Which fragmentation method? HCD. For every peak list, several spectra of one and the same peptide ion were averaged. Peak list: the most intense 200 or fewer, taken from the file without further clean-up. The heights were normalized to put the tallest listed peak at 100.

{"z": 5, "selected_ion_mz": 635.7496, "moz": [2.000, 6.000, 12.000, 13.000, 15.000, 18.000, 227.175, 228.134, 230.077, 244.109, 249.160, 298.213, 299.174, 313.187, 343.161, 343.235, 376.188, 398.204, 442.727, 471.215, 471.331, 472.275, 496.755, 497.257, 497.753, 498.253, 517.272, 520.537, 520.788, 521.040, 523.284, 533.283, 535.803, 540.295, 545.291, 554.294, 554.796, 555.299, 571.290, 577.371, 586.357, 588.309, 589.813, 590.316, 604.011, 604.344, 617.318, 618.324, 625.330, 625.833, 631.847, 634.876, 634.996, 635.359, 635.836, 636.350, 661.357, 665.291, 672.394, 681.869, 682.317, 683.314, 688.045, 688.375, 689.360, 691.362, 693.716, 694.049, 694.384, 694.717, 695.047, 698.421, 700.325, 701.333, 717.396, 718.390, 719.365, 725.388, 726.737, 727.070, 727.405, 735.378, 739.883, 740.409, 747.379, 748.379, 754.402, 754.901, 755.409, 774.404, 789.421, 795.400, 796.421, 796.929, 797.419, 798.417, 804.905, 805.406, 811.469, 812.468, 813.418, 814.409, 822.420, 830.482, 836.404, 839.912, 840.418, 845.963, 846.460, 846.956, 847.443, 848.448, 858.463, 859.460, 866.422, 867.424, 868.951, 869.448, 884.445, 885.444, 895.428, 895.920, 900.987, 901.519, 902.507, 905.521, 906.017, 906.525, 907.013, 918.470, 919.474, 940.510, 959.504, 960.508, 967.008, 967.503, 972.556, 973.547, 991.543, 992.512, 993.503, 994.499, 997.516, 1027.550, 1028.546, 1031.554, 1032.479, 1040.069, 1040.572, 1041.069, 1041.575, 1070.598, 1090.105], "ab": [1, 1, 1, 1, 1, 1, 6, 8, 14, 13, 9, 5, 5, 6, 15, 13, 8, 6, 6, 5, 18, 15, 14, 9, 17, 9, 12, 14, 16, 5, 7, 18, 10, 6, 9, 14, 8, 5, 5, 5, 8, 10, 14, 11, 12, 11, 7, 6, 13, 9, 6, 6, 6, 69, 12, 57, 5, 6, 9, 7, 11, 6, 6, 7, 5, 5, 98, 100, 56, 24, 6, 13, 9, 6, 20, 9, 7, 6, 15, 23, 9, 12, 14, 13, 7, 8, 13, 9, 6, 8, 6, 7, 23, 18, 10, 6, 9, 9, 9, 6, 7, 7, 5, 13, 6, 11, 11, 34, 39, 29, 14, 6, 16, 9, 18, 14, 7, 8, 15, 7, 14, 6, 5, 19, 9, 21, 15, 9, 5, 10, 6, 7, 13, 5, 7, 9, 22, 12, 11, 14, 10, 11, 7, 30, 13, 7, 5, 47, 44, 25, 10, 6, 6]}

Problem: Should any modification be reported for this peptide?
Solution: Nope.

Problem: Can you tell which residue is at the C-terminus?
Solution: Lysine, symbol K.

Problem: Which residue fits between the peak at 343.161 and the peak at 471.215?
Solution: The residue mass of glutamine (Q) is 128.059, which matches the gap of 128.054.

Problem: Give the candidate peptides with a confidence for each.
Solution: NDLQGATLAIVPGDPDRVEKIAALMDKPVK (99%)

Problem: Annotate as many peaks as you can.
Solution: b2 (230.08), int. LAI (298.21), int. LQG (299.17), b3 (343.16), y3 (343.24), b4 (471.22), y4 (471.33), y5 (586.36), y16+++ (604.01), y16+++ isotope (604.34), y18+++ (661.36), b7-H2O (682.32), b7-H2O isotope (683.31), y19+++ (693.72), y19+++ isotope (694.05), y19+++ 2nd isotope (694.38), y19+++ 3rd isotope (694.72), b7 (700.33), b7 isotope (701.33), y6 (717.40), y6 isotope (718.39), int. PDRVEK (725.39), y20+++ (726.74), y20+++ isotope (727.07), y20+++ 2nd isotope (727.41), b8-H2O (795.40), b8 (813.42), b8 isotope (814.41), y7 (830.48), b9 (884.45), b9 isotope (885.44), y8 (901.52), y8 isotope (902.51), y16++ (905.52), y16++ isotope (906.02), y16++ 2nd isotope (906.53), y16++ 3rd isotope (907.01), y9 (972.56), y9 isotope (973.55), y18++ (991.54), y19-NH3++ (1031.55), y19++ (1040.07), y19++ isotope (1040.57), y19++ 2nd isotope (1041.07), y19++ 3rd isotope (1041.58)